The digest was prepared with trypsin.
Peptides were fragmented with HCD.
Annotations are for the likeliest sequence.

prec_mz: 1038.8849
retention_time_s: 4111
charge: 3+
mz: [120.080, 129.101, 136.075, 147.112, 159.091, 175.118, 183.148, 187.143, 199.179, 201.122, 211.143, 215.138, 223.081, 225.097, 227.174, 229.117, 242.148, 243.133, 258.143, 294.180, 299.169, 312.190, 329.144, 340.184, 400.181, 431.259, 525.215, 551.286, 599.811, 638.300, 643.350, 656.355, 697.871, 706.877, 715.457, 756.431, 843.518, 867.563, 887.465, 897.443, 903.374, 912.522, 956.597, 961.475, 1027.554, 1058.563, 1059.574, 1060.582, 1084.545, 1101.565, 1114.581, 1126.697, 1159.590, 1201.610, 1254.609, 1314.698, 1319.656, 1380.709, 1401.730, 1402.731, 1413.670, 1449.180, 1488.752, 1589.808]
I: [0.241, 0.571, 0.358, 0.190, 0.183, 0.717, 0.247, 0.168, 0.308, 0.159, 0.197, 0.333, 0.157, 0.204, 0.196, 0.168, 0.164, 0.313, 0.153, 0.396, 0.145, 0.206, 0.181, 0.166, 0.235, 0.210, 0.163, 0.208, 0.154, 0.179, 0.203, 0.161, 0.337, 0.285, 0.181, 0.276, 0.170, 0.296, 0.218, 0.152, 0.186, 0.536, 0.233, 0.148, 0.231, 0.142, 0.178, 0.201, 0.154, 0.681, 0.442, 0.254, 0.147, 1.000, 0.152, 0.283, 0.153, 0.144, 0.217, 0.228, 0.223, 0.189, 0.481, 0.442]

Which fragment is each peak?
- 136.075: Y immonium
- 175.118: y1
- 183.148: int(IP-28)
- 187.143: int(LT-28)
- 201.122: int(SL)
- 211.143: int(IP)
- 215.138: int(LT)
- 294.180: int(PLT-18)
- 312.190: int(PLT)
- 551.286: b9^2
- 599.811: b10^2
- 643.350: y6
- 656.355: b11^2
- 697.871: b12-18^2
- 706.877: b12^2
- 756.431: y7
- 887.465: b7
- 912.522: y9
- 1027.554: y10
- 1084.545: b9-17
- 1101.565: b9
- 1114.581: y11
- 1201.610: y12
- 1314.698: y13
- 1401.730: y14
- 1402.731: y14+i
- 1488.752: y15
- 1589.808: y16

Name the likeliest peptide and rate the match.
[+43.0058]-KYRIPADVDPLTITSSLSSDGVLTVNGPR, probability 99%